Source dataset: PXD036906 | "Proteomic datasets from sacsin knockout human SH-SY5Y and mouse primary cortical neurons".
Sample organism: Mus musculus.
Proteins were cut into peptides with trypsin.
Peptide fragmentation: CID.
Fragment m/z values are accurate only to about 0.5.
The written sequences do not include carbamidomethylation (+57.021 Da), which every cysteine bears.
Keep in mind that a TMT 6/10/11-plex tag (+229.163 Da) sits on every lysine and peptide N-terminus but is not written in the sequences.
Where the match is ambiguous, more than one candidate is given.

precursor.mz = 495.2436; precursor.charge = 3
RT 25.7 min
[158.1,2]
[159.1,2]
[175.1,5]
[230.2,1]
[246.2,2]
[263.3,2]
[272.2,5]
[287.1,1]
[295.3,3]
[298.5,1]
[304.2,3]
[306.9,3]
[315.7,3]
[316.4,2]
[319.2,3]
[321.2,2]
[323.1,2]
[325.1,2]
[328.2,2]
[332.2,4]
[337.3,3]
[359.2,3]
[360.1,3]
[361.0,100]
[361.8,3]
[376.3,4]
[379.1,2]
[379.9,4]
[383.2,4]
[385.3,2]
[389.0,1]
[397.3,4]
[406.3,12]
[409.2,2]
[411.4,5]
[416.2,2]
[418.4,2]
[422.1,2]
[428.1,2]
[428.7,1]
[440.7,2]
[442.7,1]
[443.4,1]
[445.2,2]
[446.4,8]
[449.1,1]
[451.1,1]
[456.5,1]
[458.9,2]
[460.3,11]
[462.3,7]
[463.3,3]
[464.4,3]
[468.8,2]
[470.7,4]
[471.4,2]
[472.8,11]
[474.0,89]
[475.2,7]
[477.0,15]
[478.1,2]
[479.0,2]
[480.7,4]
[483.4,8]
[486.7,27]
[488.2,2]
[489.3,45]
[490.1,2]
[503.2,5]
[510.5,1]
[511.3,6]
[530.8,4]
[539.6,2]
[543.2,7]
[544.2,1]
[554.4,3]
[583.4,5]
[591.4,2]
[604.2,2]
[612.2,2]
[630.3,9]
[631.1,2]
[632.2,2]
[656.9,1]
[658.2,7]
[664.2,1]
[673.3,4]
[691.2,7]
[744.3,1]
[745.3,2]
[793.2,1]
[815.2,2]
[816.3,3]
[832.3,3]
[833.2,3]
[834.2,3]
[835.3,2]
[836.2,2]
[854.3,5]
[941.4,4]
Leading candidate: LCTSYSHSGSR [0.99]
Molecular formula: C58[13C]4H99N18[15N]O21S; Monoisotopic mass: 1482.7088 Da; Explained intensity: 19%; Bond coverage: 7 of 10; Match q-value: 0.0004; Taxon: Mus musculus; Measured neutral mass: 1482.709 Da; Residues whose order the peaks leave open: L1-C2, T3-S4, G9-S10
Interpreted peaks: y1 = 175.1 | y5^2 = 272.2 | y6^2 = 315.7 | y3 = 319.2 | y7^2 = 397.3 | y4 = 406.3 | prec-H2O^3 = 489.3 | b2 = 503.2 | y5 = 543.2 | y5 isotope = 544.2 | y6 = 630.3 | y6 isotope = 631.1 | b5 = 854.3 | b6 = 941.4